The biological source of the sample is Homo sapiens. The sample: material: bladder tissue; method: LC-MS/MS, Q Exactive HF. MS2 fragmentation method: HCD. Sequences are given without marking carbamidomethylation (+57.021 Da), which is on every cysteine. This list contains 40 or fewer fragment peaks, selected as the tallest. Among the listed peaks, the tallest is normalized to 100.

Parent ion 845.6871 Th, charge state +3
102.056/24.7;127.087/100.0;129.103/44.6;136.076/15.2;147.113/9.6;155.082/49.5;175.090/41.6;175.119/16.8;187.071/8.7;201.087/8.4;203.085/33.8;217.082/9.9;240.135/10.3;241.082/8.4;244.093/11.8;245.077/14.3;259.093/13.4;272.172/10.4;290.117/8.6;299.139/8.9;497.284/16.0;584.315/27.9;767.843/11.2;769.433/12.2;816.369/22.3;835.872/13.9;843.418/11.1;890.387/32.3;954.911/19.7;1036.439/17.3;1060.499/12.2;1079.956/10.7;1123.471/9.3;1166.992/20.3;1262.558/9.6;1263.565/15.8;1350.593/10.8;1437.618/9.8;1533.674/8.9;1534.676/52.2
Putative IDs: {"AMSSSYESYDEEEEEGKSPQPR": "99%"}
Modifications: none; Molecular formula: C104H155N27O45S; Calculated monoisotopic mass: 2534.0391 Da; Cleavages seen: 11 of 21; Source protein: Actin filament-associated protein 1-like 1 (AFAP1L1, Q8TED9)
Assignments:
102.056: immonium E
136.076: immonium Y
175.090: a2+
175.119: y1+
203.085: b2+
272.172: y2+
290.117: b3+
497.284: y4+
584.315: y5+
769.433: y7+
890.387: y15++
954.911: y16++
1036.439: y17++
1079.956: y18++
1123.471: y19++
1166.992: y20++